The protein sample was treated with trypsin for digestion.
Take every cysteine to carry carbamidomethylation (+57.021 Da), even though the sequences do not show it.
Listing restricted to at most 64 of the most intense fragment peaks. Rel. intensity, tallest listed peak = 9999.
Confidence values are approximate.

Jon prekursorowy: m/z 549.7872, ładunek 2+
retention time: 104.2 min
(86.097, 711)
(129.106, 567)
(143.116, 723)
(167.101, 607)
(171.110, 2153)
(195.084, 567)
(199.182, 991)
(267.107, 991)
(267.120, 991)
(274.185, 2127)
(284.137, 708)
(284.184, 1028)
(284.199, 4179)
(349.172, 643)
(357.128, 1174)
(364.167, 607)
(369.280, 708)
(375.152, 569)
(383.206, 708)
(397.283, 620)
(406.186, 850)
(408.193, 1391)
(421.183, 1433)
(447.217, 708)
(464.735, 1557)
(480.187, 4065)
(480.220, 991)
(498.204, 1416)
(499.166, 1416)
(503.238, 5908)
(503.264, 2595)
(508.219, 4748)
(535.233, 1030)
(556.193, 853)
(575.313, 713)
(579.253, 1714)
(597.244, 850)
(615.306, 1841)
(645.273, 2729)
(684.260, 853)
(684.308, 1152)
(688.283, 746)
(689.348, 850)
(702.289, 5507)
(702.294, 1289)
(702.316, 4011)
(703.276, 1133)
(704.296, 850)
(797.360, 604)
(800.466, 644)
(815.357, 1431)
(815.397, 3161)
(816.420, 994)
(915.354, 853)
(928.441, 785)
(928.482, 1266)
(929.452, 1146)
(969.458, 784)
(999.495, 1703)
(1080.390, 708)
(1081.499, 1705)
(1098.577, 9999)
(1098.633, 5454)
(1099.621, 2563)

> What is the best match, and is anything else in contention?
VALIGHSGCGK
Estimated confidence: high, 99%

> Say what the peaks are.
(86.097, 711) [imm(L/I)]
(129.106, 567) [unassigned]
(143.116, 723) [a2]
(167.101, 607) [unassigned]
(171.110, 2153) [b2]
(195.084, 567) [unassigned]
(199.182, 991) [unassigned]
(267.107, 991) [unassigned]
(267.120, 991) [unassigned]
(274.185, 2127) [unassigned]
(284.137, 708) [unassigned]
(284.184, 1028) [unassigned]
(284.199, 4179) [b3]
(349.172, 643) [unassigned]
(357.128, 1174) [unassigned]
(364.167, 607) [y3]
(369.280, 708) [unassigned]
(375.152, 569) [unassigned]
(383.206, 708) [unassigned]
(397.283, 620) [b4]
(406.186, 850) [unassigned]
(408.193, 1391) [y8(2+)]
(421.183, 1433) [y4]
(447.217, 708) [unassigned]
(464.735, 1557) [y9(2+)]
(480.187, 4065) [unassigned]
(480.220, 991) [unassigned]
(498.204, 1416) [unassigned]
(499.166, 1416) [unassigned]
(503.238, 5908) [unassigned]
(503.264, 2595) [unassigned]
(508.219, 4748) [y5]
(535.233, 1030) [unassigned]
(556.193, 853) [unassigned]
(575.313, 713) [unassigned]
(579.253, 1714) [unassigned]
(597.244, 850) [unassigned]
(615.306, 1841) [unassigned]
(645.273, 2729) [y6]
(684.260, 853) [unassigned]
(684.308, 1152) [unassigned]
(688.283, 746) [unassigned]
(689.348, 850) [unassigned]
(702.289, 5507) [unassigned]
(702.294, 1289) [y7]
(702.316, 4011) [unassigned]
(703.276, 1133) [unassigned]
(704.296, 850) [unassigned]
(797.360, 604) [y8-H2O]
(800.466, 644) [unassigned]
(815.357, 1431) [unassigned]
(815.397, 3161) [y8]
(816.420, 994) [unassigned]
(915.354, 853) [unassigned]
(928.441, 785) [unassigned]
(928.482, 1266) [y9]
(929.452, 1146) [unassigned]
(969.458, 784) [unassigned]
(999.495, 1703) [y10]
(1080.390, 708) [unassigned]
(1081.499, 1705) [unassigned]
(1098.577, 9999) [unassigned]
(1098.633, 5454) [unassigned]
(1099.621, 2563) [unassigned]

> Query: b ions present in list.
b2, b3 and b4.

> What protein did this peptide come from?
ABC transporter ATP-binding protein (EC547_05675, A0AB37UYU9, Helicobacter pylori), residues 394 to 404 (not unique: other genes encoding it, 34).

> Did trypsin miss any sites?
No.

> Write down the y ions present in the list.
y3, y4, y5, y6, y7, y8, y9 and y10.